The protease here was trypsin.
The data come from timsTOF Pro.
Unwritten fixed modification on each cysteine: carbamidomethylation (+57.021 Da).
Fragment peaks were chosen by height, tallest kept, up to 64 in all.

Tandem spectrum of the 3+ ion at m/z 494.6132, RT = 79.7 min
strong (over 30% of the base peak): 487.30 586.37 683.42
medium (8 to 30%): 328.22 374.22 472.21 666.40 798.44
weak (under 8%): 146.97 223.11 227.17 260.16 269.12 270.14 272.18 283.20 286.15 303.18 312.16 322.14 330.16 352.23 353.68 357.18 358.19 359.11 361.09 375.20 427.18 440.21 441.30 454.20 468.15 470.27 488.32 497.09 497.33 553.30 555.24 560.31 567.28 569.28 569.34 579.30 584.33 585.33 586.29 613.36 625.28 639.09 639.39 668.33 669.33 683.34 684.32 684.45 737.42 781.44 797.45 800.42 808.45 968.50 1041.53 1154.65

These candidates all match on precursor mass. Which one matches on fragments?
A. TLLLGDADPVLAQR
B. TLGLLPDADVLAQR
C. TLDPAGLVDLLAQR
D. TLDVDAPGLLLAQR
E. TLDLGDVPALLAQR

The answer is TLLLGDADPVLAQR, option A. Tally of matched b and y ions: 10 for A, 5 for B, 3 for C, 3 for D and 3 for E.

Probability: 0.99
Annotation:
303.18	y2
374.22	y3
487.30	y4
586.37	y5
683.42	y6
798.44	y7
1041.53	y10
328.22	b3
441.30	b4
613.36	b6
286.15	y2-NH3
470.27	y4-NH3
569.34	y5-NH3
666.40	y6-NH3
781.44	y7-NH3
312.16	DPV internal
357.18	LGDA internal